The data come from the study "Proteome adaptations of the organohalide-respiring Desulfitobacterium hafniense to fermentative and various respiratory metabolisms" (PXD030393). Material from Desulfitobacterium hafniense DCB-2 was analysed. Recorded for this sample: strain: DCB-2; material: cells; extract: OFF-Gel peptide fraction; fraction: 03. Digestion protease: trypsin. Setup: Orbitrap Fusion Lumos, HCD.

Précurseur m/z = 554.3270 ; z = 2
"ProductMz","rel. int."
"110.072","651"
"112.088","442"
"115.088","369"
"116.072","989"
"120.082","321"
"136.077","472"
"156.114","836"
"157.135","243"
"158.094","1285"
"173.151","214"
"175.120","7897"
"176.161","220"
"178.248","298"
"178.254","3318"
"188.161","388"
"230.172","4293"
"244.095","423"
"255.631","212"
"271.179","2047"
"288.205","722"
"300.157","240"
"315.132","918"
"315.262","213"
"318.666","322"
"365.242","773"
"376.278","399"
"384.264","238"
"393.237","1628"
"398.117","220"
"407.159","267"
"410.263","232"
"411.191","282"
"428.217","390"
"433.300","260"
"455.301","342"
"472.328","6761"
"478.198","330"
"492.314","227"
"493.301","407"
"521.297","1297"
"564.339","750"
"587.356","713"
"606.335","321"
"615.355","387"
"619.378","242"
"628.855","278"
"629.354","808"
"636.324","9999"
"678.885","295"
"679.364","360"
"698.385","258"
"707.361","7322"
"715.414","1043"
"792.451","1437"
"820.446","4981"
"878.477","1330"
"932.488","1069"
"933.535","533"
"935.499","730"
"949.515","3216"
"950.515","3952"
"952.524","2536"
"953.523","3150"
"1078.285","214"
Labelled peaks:
- 175.120: y1 +R
- 288.205: y2 +L
- 472.328: y4 +AL
- 587.356: y5 +D
- 715.414: y6 +Q
- 393.237: b1 +[TMT6plex]-Y
- 521.297: b2 +Q
- 636.324: b3 +D
- 707.361: b4 +A
- 820.446: b5 +L
- 933.535: b6 +L
- 158.094: y1-17
- 271.179: y2-17
- 384.264: y3-17
- 455.301: y4-17
- 698.385: y6-17
- 365.242: a1
- 493.301: a2
- 679.364: a4
- 792.451: a5
- 244.095: internal QD
- 300.157: internal DAL
- 315.132: internal QDA
- 428.217: internal QDAL
- 112.088: imm(R-17)
- 136.077: imm(Y)
- 230.172: whole tag
Candidate peptides:
#1 [TMT6plex]-YQDALLR (98%)
Modifications: a TMT 6/10/11-plex tag on the N-terminus | Intensity explained: 66% | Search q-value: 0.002 | Protein match: Methionine--tRNA ligase (metG, B8FY31) | Residues: 166-172 | Species: Desulfitobacterium hafniense | Measured neutral mass: 1106.639 Da